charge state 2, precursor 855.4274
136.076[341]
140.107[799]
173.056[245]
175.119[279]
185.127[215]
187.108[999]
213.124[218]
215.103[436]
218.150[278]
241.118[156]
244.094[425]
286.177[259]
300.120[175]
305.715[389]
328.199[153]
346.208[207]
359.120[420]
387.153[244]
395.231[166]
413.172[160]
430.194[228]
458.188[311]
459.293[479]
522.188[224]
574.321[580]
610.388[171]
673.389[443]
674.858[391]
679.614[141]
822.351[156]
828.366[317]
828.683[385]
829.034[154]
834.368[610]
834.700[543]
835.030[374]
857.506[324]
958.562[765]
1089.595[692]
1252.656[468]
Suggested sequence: DVDGAYMTK[+56.0262]VDLQAK
Confidence in the match: 0.90
Competing matches: none in contention
Molecular formula: C74H120N18O26S; Calculated mass: 1708.8342 Da; Error: +3.5 ppm; Matched intensity: 55%; Bonds covered: 11 of 14; Organism: Homo sapiens; Observed mass: 1708.840 Da; Order taken from the database: D1-V2, D3-G4, A14-K15
Peaks accounted for:
imm Y 136.076
int(DG) 173.056
a2 187.108
b2 215.103
y2 218.150
int(DGA) 244.094
int(TK[+56.0262]) 286.177
y3-H2O 328.199
y3 346.208
b4 387.153
a5 430.194
b5 458.188
y4 459.293
y5 574.321
y6 673.389
y7 857.506
y8 958.562
y9 1089.595
y10 1252.656

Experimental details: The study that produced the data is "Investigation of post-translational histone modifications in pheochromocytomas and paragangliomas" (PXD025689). The origin of the sample is Homo sapiens. Cleaved with trypsin. The data come from Q Exactive HF.